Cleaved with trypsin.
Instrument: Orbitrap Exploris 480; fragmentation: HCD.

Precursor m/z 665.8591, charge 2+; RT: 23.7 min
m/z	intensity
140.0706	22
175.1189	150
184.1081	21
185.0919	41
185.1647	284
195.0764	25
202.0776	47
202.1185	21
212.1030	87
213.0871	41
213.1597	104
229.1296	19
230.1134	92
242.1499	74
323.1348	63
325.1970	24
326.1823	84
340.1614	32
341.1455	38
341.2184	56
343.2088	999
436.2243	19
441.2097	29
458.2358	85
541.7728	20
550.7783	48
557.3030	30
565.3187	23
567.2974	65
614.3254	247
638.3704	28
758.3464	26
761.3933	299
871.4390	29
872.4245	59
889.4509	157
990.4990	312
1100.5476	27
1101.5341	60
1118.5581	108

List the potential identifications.
VLQTQFGVDPAR, very strong

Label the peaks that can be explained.
175.1189 is y1; 185.0919 is DP-CO internal; 185.1647 is a2; 202.1185 is QT-CO internal; 212.1030 is QT-H2O internal; 213.0871 is DP internal; 213.1597 is b2; 229.1296 is y2-NH3; 230.1134 is QT internal; 242.1499 is LQ internal; 325.1970 is y3-H2O; 326.1823 is y3-NH3; 341.2184 is b3; 343.2088 is y3; 436.2243 is y8-H2O(2+); 441.2097 is y4-NH3; 458.2358 is y4; 550.7783 is y10-H2O(2+); 557.3030 is y5; 614.3254 is y6; 761.3933 is y7; 871.4390 is y8-H2O; 872.4245 is y8-NH3; 889.4509 is y8; 990.4990 is y9; 1100.5476 is y10-H2O; 1101.5341 is y10-NH3; 1118.5581 is y10

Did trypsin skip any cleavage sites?
None.

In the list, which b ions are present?
b2 and b3.

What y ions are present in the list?
y1, y3, y4, y5, y6, y7, y8, y9 and y10.